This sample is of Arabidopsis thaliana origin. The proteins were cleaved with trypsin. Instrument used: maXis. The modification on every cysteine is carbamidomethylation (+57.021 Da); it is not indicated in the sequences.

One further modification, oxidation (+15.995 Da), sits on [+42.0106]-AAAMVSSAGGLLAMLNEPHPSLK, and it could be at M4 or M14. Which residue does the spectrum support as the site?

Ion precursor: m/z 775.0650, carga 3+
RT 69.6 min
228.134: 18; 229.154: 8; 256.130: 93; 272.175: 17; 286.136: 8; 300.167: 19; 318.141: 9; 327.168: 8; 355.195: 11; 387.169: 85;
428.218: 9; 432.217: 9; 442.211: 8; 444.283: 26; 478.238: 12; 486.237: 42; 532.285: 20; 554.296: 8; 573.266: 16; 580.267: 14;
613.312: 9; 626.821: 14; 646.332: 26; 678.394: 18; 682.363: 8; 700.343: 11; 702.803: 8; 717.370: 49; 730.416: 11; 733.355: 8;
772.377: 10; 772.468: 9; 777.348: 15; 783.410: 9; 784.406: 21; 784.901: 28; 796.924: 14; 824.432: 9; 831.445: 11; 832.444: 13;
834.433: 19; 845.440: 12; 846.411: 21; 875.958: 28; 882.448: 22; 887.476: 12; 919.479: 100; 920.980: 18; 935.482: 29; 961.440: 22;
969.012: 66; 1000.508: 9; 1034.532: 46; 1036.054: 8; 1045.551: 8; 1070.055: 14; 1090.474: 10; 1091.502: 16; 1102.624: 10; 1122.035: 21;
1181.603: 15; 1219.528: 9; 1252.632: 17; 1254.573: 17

The site is M14, that is, [+42.0106]-AAAMVSSAGGLLAM[+15.9949]LNEPHPSLK. The observation of b4+ at 387.169, y18++ at 919.479 and y19++ at 969.012 is consistent with M14 and inconsistent with M4.

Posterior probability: 0.99
Assignments:
y18++: 919.48
b3+: 256.13
b4+: 387.17
y19++: 969.01
y20++: 1034.53
b5+: 486.24
y17++: 875.96
y4+: 444.28
int. PHPSL: 532.29
y6+: 678.39
a3+: 228.13
y11+: 1252.63
b6+: 573.27
y10+: 1181.60
y21++: 1070.06
y15++: 796.92
y11++: 626.82
y16++: 832.44
y18-CH4SO++: 887.48